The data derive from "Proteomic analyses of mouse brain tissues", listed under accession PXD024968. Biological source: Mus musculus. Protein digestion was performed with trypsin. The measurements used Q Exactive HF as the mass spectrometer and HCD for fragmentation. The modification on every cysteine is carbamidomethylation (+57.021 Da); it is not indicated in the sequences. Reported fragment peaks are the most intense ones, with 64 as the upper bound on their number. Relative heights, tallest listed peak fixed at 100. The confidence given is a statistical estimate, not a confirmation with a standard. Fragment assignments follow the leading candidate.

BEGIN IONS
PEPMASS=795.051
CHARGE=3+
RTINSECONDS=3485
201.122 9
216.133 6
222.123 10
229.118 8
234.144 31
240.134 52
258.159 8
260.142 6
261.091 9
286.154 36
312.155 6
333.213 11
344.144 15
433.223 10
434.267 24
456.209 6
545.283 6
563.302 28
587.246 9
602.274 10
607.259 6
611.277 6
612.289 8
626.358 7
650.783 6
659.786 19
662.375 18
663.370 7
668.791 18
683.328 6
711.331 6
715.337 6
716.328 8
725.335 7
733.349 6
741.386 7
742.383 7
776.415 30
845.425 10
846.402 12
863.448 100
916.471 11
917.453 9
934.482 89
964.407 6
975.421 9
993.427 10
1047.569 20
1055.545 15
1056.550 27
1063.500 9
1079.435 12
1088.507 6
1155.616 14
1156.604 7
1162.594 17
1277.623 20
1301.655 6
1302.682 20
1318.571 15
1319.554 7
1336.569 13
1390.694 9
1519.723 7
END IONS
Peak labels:
- 863.45: y8
- 934.48: y9
- 240.13: b2-H2O
- 234.14: y2
- 776.42: y7
- 563.30: y5
- 434.27: y4
- 1277.62: y12
- 1047.57: y10
- 659.79: b11-H2O(2+)
- 662.38: y6
- 668.79: b11(2+)
- 1162.59: y11
- 344.14: IDD internal
- 1318.57: b11-H2O
- 1336.57: b11
- 333.21: y3
- 916.47: y9-H2O
- 602.27: b10-H2O(2+)
- 993.43: b8
- 845.43: y8-H2O
- 1063.50: y19(2+)
- 587.25: b5-H2O
- 201.12: TV internal
- 261.09: EM internal
- 1390.69: y13
- 917.45: y9-NH3
- 975.42: b8-H2O
- 716.33: b6-NH3
- 229.12: ID internal
- 1519.72: y14
- 725.34: b12(2+)
- 1319.55: b11-NH3
- 260.14: MK internal
- 1088.51: b9-H2O
- 733.35: b6
- 545.28: y5-H2O
- 715.34: b6-H2O
- 456.21: b4-H2O
- 216.13: y2-H2O
- 611.28: b10(2+)
Ranking: {"EKSEMKMEIDDLASNVETVSK": 0.99}
Mods: none
Formula: C98H167N25O39S2
Monoisotopic mass: 2382.1294 Da
Matched intensity: 74%
Bonds covered: 15 of 20
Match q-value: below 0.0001
Organism: Mus musculus
Order not fixed by the main ion series: E1-K2, S3-K6, S20-K21